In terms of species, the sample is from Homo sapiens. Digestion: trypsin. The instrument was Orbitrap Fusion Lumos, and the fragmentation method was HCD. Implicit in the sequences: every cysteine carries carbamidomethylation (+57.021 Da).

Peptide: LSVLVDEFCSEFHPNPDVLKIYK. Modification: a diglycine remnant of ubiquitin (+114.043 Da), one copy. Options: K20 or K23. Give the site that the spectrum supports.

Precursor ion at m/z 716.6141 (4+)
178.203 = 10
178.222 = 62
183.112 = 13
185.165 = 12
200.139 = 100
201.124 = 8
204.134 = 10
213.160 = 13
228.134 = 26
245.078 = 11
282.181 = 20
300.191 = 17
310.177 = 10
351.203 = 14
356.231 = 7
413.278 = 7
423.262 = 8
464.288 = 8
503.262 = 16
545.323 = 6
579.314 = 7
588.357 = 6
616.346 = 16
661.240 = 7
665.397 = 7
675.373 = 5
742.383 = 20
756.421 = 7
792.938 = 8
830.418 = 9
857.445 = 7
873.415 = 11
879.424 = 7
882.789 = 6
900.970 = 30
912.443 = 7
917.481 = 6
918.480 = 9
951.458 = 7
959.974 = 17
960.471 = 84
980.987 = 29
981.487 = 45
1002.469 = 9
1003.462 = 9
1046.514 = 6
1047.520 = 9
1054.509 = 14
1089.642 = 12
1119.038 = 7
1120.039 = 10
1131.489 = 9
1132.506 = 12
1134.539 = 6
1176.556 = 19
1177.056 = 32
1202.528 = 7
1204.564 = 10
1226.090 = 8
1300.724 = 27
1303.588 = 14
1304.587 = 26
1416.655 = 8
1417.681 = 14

It sits on K20: LSVLVDEFCSEFHPNPDVLK[GG]IYK. The fragment evidence, y2+ at 310.177 and y3+ at 423.262, agrees with K20 but not with K23.

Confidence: high
Assignments:
183.112 → b2-H2O+
201.124 → b2+
282.181 → b3-H2O+
300.191 → b3+
310.177 → y2+
413.278 → b4+
423.262 → y3+
545.323 → y8++
665.397 → y4+
756.421 → b7+
792.938 → y12++
857.445 → y13++
900.970 → y14++
980.987 → y15++
981.487 → y15++ M+1
1054.509 → y16++
1089.642 → y8+
1119.038 → y17++
1176.556 → y18++
1177.056 → y18++ M+1
1226.090 → y19++
1300.724 → y10+